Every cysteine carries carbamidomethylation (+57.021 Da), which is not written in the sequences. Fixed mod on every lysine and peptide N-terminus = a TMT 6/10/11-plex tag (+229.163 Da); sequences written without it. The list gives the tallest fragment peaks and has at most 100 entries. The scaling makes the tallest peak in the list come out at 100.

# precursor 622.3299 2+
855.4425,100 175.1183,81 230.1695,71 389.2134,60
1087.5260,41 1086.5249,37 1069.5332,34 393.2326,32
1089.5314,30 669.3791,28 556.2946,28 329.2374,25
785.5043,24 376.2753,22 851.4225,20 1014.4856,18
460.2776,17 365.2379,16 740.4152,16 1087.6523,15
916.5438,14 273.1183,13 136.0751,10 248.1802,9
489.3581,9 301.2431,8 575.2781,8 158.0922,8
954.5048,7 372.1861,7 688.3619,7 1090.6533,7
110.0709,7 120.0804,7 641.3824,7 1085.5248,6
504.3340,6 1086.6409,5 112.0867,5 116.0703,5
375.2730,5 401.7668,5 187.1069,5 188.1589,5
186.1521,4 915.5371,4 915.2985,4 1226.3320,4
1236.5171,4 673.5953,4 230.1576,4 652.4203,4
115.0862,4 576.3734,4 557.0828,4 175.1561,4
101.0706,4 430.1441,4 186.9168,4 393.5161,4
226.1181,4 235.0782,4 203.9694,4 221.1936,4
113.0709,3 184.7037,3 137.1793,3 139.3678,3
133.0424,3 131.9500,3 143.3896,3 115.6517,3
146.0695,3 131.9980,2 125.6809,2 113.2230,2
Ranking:
* YYLADVDR (confident, 99%)
Mods: only the fixed ones
Elemental formula: C54[13C]4H87N12[15N]O17
Calculated mass: 1242.6447 Da
Precursor error: +0.4 ppm
Matched intensity: 56%
Bonds covered: 7 of 7
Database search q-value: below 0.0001
Observed mass: 1242.645 Da
Fragment assignments:
m/z 175.12: y1
m/z 389.21: y3
m/z 575.28: y5
m/z 688.36: y6
m/z 851.42: y7
m/z 393.23: b1
m/z 556.29: b2
m/z 669.38: b3
m/z 740.42: b4
m/z 855.44: b5
m/z 954.50: b6
m/z 1069.53: b7
m/z 158.09: y1-NH3
m/z 273.12: y2-NH3
m/z 372.19: y3-NH3
m/z 365.24: a1
m/z 641.38: a3
m/z 112.09: imm(R-NH3)
m/z 136.08: imm(Y)
m/z 230.17: cleaved tag

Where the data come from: Organism: Felis catus. Sample conditions: material: kidney medulla. Proteolytic enzyme: trypsin. Measurements were performed with Orbitrap Fusion Lumos as the instrument.